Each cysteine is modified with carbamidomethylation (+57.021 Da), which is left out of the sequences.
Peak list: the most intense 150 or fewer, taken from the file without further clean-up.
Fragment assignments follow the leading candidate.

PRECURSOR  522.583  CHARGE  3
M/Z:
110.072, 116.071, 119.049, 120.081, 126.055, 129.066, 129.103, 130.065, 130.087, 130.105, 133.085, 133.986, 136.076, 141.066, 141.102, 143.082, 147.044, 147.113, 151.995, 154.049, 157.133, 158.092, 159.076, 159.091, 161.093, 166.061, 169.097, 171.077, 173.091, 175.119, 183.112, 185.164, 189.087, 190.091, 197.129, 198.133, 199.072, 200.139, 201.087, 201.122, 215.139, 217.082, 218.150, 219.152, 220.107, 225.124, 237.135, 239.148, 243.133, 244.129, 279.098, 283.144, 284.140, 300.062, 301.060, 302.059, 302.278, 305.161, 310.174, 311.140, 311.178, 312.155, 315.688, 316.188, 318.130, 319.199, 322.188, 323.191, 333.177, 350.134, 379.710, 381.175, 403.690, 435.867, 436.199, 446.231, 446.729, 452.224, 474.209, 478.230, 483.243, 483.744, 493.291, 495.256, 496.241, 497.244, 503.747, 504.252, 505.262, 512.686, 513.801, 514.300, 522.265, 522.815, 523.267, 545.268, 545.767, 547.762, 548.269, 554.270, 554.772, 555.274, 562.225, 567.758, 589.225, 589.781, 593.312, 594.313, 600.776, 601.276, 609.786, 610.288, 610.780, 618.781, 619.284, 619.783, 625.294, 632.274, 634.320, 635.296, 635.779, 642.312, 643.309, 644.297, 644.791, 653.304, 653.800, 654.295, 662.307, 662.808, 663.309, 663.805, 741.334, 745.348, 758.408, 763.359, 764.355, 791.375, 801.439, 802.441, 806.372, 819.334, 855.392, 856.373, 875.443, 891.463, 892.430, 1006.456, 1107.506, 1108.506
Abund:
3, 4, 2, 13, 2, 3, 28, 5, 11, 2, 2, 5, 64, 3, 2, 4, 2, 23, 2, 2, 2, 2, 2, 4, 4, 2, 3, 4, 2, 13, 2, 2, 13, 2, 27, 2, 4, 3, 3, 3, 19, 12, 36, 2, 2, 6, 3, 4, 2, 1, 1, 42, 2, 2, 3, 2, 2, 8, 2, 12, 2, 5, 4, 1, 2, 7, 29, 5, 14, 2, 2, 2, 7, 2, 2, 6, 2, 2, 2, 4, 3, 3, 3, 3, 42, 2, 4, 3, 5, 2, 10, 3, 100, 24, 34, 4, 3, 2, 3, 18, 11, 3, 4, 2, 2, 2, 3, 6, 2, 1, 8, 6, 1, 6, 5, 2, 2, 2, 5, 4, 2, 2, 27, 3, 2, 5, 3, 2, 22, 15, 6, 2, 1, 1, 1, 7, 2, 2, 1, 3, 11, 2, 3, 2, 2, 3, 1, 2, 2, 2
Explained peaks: 147.113 is y1, 218.150 is y2, 319.199 is y3, 634.320 is y5, 763.359 is y6, 891.463 is y7, 446.231 is y7 2+, 503.747 is y8 2+, 554.270 is y9 2+, 662.307 is y11 2+, 243.133 is b2, 129.103 is y1-H2O, 130.087 is y1-NH3, 200.139 is y2-H2O, 201.122 is y2-NH3, 745.348 is y6-H2O, 545.268 is y9-H2O 2+, 609.786 is y10-H2O 2+, 653.304 is y11-H2O 2+, 225.124 is b2-H2O, 312.155 is b3-H2O, 215.139 is a2, 318.130 is int. SET, 159.091 is imm(W), 130.105 is y1-H2O iso1, 219.152 is y2 iso1, 446.729 is y7 2+ iso1, 504.252 is y8 2+ iso1, 545.767 is y9-H2O 2+ iso1, 554.772 is y9 2+ iso1, 555.274 is y9 2+ iso2, 610.288 is y10-H2O 2+ iso1, 653.800 is y11-H2O 2+ iso1, 662.808 is y11 2+ iso1, 663.309 is y11 2+ iso2, 663.805 is y11 2+ iso3
Top hit: ELSETDKEEWTAK
Confidence: 0.99
Other possibilities: -
PTMs: none | Monoisotopic mass: 1564.7257 Da | From protein: High mobility group protein (HMG, D8LKV0) | Position in protein: 95-107 | Organism: Ectocarpus siliculosus | Observed mass: 1564.727 Da | Order taken from the database: E1-L2, S3-E4, E9-W10

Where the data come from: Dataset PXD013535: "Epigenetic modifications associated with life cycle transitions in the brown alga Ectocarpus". Sample source (organism): Ectocarpus siliculosus. Conditions of this sample: strain: Ec32; material: histones from isolated nuclei; extract: acid-extracted histones, SDS-PAGE gel band, protease digest. Enzymatic digestion was performed using trypsin. The spectra come from Q Exactive HF-X, and fragmentation was by HCD.